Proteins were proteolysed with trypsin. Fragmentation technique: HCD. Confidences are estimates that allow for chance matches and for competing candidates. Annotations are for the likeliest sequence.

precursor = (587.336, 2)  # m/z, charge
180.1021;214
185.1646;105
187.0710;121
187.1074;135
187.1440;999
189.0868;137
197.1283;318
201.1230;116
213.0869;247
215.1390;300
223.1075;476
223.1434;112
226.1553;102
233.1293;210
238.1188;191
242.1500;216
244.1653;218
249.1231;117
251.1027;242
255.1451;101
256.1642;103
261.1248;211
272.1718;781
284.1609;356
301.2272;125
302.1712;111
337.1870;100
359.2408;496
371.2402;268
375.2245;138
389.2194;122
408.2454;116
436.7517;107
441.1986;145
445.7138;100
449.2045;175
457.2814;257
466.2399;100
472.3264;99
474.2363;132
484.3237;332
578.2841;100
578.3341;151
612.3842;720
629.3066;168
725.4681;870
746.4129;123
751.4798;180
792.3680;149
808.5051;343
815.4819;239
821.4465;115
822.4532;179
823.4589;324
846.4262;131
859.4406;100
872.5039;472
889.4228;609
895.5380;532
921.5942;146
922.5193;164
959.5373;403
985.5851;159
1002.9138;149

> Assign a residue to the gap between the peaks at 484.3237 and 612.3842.
They sit 128.0605 apart, and that matches glutamine (Q) (residue mass 128.0586).

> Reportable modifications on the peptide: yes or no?
Modified: yes (oxidation on M4).

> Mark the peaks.
b2 189.09, y2-NH3 255.15, y2 272.17, b3-H2O 284.16, b3 302.17, y3 371.24, y7++ 436.75, b4 449.20, y4 484.32, p-H2O++ 578.33, y5 612.38, y6 725.47, y7-CH4SO 808.51, y7 872.50, y8-CH4SO 921.59, y8 985.59

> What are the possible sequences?
STLM[+15.9949]LQLVPR
Confidence in the match: 0.99

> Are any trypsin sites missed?
There are none.

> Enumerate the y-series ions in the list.
y2, y3, y4, y5, y6, y7 and y8.